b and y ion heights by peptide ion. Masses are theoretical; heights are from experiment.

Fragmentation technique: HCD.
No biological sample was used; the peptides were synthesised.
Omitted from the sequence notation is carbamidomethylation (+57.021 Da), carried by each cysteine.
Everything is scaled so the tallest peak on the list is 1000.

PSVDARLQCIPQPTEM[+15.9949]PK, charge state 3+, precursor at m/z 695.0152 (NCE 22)
(185.092; 107) b2
(244.166; 42) y2
(284.160; 29) b3
(359.676; 65) y6^2+
(391.201; 20) y3
(399.187; 71) b4
(434.238; 56) b8^2+
(470.225; 11) b5
(472.231; 795) y8^2+
(514.253; 754) b9^2+
(520.244; 7) y4
(528.773; 39) y9^2+
(570.795; 1000) b10^2+
(608.789; 12) y10^2+
(619.322; 83) b11^2+
(621.291; 22) y5
(626.326; 14) b6
(672.818; 8) y11^2+
(683.351; 354) b12^2+
(718.344; 533) y6
(739.410; 21) b7
(782.401; 8) b14^2+
(807.411; 13) y13^2+
(842.929; 80) y14^2+
(846.403; 42) y7
(846.922; 10) b15^2+
(867.468; 33) b8
(900.443; 107) y15^2+
(920.440; 20) b16^2+
(943.455; 848) y8
(949.977; 149) y16^2+
(993.493; 146) y17^2+
(1027.499; 57) b9
(1056.539; 14) y9
(1140.583; 307) b10
(1216.570; 9) y10
(1365.694; 19) b12

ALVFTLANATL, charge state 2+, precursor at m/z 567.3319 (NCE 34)
(132.102; 475) y1
(185.128; 1000) b2
(233.150; 426) y2
(284.197; 345) b3
(532.313; 118) b5
(645.397; 58) b6
(716.434; 80) b7
(830.477; 96) b8
(901.514; 66) b9

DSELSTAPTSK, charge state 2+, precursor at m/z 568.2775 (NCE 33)
(147.113; 120) y1
(203.066; 192) b2
(234.145; 80) y2
(332.109; 358) b3
(335.193; 31) y3
(432.245; 628) y4
(445.193; 61) b4
(503.282; 215) y5
(532.225; 19) b5
(604.330; 281) y6
(691.362; 1000) y7
(801.362; 16) b8
(804.446; 381) y8
(933.489; 75) y9

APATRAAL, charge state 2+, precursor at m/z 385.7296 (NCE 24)
(132.102; 20) y1
(169.097; 87) b2
(203.139; 6) y2
(240.134; 15) b3
(249.145; 2) b5^2+
(274.176; 1) y3
(284.664; 27) b6^2+
(301.685; 7) y6^2+
(320.182; 42) b7^2+
(350.211; 1000) y7^2+
(430.277; 10) y4
(497.283; 5) b5
(531.325; 82) y5
(568.320; 16) b6
(602.362; 352) y6
(639.357; 25) b7
(699.415; 85) y7

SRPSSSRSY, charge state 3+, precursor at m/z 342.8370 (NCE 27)
(182.081; 106) y1
(244.140; 616) b2
(392.185; 121) y7^2+
(425.214; 145) y3
(428.225; 330) b4
(512.246; 1000) y4
(599.278; 490) y5
(686.310; 190) y6

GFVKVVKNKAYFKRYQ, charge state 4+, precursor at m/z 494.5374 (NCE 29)
(147.076; 158) y1
(205.097; 217) b2
(297.672; 10) y4^2+
(304.166; 41) b3
(371.206; 30) y5^2+
(406.552; 81) y9^3+
(436.771; 26) b8^2+
(449.251; 81) y10^3+
(452.737; 44) y6^2+
(466.241; 79) y3
(482.273; 98) y11^3+
(488.256; 227) y7^2+
(500.819; 35) b9^2+
(515.296; 127) y12^3+
(531.329; 97) b5
(552.303; 258) y8^2+
(556.003; 25) b14^3+
(557.995; 531) y13^3+
(591.017; 1000) y14^3+
(594.336; 99) y4
(609.325; 333) y9^2+
(640.040; 43) y15^3+
(673.372; 160) y10^2+
(722.907; 179) y11^2+
(741.404; 72) y5
(772.441; 291) y12^2+
(836.488; 17) y13^2+
(904.468; 60) y6
(975.505; 55) y7

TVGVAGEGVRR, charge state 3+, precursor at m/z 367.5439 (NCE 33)
(175.119; 186) y1
(201.123; 114) b2
(244.159; 128) y4^2+
(258.145; 30) b3
(337.191; 80) y6^2+
(372.709; 234) y7^2+
(422.243; 75) y8^2+
(450.754; 1000) y9^2+
(500.288; 71) y10^2+
(673.374; 30) y6
(744.411; 106) y7

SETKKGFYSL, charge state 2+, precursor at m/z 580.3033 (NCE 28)
(132.102; 286) y1
(217.082; 878) b2
(219.134; 931) y2
(318.130; 112) b3
(382.197; 111) y3
(471.240; 195) b8^2+
(472.266; 1000) y8^2+
(514.756; 380) b9^2+
(536.787; 129) y9^2+
(574.320; 95) b5
(631.341; 84) b6
(714.382; 327) y6
(778.409; 285) b7
(842.477; 344) y7
(941.473; 661) b8
(943.525; 825) y8
(1028.505; 185) b9

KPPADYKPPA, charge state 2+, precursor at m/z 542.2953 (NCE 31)
(187.108; 236) y2
(226.155; 171) b2
(284.160; 853) y3
(336.671; 12) b6^2+
(412.255; 31) y4
(429.721; 214) y8^2+
(449.245; 74) b8^2+
(478.248; 1000) y9^2+
(497.771; 20) b9^2+
(509.272; 54) b5
(672.335; 434) b6
(690.346; 31) y6
(761.383; 49) y7
(800.430; 218) b7
(858.436; 243) y8
(897.483; 22) b8
(955.488; 93) y9